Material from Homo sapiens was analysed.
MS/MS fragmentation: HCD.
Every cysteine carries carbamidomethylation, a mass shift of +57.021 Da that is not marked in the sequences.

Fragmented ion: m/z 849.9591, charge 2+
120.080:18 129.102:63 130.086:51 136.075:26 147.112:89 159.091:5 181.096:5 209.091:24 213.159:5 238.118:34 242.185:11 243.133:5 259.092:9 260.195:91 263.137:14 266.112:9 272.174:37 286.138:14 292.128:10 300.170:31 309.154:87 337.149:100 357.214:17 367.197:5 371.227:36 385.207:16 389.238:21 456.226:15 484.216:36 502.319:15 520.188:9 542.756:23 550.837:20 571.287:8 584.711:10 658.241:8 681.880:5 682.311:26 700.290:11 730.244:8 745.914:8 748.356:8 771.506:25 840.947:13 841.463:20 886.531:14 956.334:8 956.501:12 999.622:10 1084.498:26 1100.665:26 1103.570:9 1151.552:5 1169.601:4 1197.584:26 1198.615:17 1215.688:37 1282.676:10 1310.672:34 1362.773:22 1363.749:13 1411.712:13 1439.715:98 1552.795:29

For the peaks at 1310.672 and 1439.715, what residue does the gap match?
The two peaks differ by 129.043; this matches glutamate (E), residue mass 129.043.

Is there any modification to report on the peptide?
Yes (cyclisation to pyroglutamate on the N-terminus).

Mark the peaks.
{"337.149": "b4", "1439.715": "b13", "260.195": "y2", "147.112": "y1", "309.154": "a4", "129.102": "y1-H2O", "130.086": "y1-NH3", "1215.688": "y10", "484.216": "b5", "371.227": "y3-H2O", "238.118": "a3", "1310.672": "b12", "1552.795": "b14", "1100.665": "y9", "1197.584": "b11", "1084.498": "b10", "771.506": "y6", "209.091": "b2", "542.756": "b10^2", "1362.773": "y11", "389.238": "y3", "550.837": "y9^2", "120.080": "Imm-F", "456.226": "a5", "502.319": "y4", "886.531": "y7", "840.947": "parent-H2O^2", "1411.712": "a13", "242.185": "y2-H2O", "700.290": "b7", "1282.676": "a12", "999.622": "y8", "266.112": "b3", "745.914": "y13^2", "681.880": "y11^2", "243.133": "int. LE", "181.096": "a2"}

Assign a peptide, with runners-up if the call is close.
[Gln->pyro-Glu]-QPGAFDTLDRLLELK
Estimated probability: 99%

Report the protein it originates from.
Vasorin (VASN, Q6EMK4), residues 140 to 154.

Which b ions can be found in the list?
b2, b3, b4, b5, b7, b10, b11, b12, b13 and b14.

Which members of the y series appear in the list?
y1, y2, y3, y4, y6, y7, y8, y9, y10, y11 and y13.